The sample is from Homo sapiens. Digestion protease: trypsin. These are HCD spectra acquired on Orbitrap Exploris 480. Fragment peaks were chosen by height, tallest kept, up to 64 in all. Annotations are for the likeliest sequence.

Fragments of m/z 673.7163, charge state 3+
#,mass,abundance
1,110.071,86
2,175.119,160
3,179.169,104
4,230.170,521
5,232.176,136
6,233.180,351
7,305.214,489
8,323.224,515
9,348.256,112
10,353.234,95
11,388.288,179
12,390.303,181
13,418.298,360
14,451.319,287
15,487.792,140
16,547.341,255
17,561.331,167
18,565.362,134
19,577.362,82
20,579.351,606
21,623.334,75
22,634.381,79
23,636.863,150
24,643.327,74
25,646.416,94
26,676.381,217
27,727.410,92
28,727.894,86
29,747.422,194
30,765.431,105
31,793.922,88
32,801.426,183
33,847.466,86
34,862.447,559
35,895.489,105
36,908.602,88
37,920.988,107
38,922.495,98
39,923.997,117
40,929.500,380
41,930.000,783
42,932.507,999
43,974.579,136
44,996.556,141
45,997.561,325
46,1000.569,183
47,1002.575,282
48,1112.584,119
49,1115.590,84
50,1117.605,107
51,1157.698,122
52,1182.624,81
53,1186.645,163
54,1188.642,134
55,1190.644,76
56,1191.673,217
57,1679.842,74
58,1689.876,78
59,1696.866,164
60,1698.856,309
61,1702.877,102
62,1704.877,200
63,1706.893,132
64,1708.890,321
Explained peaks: y1 +K(tmtpro) (451.32), y2 +N (565.36), y4 +C(cam)K(tmtpro) (1157.70), y4++ (579.35), y5++ +D (636.86), y8++ +EEA (801.43), b1 +(tmtpro)-I (418.30), b2 +E (547.34), b3 +E (676.38), b4 +A (747.42), b5 +D (862.45), b7++ +C(cam)K(tmtpro) (727.89), a1 (390.30), tag ion (305.21)
Top hit: (tmtpro)-IEEADC(cam)K(tmtpro)NK(tmtpro)
Confidence: firm
Modifications: a TMTpro tag on the N-terminus, carbamidomethylation on C6, a TMTpro tag on K7 and a TMTpro tag on K9
Elemental formula: C68[13C]21H150N16[15N]6O27S
Error: -0.9 ppm
Bond coverage: 7 of 8
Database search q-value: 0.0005
Protein: Complement component C6 (C6, P13671)
Residues: 135-143
Neutral mass: 2018.127 Da
Stretches of unproven order: C6-K7